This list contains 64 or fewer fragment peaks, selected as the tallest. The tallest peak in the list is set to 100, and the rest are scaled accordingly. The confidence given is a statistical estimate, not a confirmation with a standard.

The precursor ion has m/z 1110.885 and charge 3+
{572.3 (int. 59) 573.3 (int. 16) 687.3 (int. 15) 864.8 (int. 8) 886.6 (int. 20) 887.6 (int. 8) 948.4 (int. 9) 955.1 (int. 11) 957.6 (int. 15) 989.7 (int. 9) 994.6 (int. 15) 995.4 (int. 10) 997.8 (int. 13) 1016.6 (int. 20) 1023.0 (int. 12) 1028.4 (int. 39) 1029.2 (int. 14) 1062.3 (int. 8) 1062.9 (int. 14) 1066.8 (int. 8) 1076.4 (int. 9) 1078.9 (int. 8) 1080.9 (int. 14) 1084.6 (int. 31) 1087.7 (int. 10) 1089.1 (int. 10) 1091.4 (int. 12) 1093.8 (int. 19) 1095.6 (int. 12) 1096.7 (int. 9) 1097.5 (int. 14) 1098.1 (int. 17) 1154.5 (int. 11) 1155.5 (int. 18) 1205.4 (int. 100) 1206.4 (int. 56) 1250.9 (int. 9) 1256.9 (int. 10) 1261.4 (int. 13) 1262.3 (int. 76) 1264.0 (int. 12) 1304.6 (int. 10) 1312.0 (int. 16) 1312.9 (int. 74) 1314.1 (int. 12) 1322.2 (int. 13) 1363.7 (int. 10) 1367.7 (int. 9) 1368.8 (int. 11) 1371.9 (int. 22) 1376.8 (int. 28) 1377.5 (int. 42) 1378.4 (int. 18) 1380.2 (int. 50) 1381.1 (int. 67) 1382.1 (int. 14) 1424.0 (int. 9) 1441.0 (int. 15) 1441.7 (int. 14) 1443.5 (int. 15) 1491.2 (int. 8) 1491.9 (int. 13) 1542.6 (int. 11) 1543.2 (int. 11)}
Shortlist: {"TFTTQETITNAETAKEW(+31.99)FLEAAKDPSAVAK": "75%"}
Neutral mass: 3329.633 Da
Peak labels: y6 (572.3); y7 +D (687.3); y9 +AK (886.6); y10 +A (957.6); y18 2+ (997.8); y19 2+ +E (1062.3); y20 2+ +A (1097.5); y21 2+ +N (1154.5); y22 2+ +T (1205.4); y24 2+ +TI (1312.0); y25 2+ +E (1376.8); y26 2+ +Q (1441.0); y27 2+ +T (1491.2); y28 3+ +T (1028.4); b18 2+ (1066.8); b24 2+ (1380.2); y6 isotope (573.3); y9 isotope (887.6)

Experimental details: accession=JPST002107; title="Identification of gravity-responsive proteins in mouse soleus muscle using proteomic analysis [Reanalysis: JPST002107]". Origin (species): Mus musculus. Recorded for this sample: strain: C57BL/6J; material: soleus muscle; treatment: hypergravity. Proteins were subjected to digestion with trypsin. Data acquired on LTQ Orbitrap Elite. Fragments were measured at unit resolution, so match them within 0.5 m/z.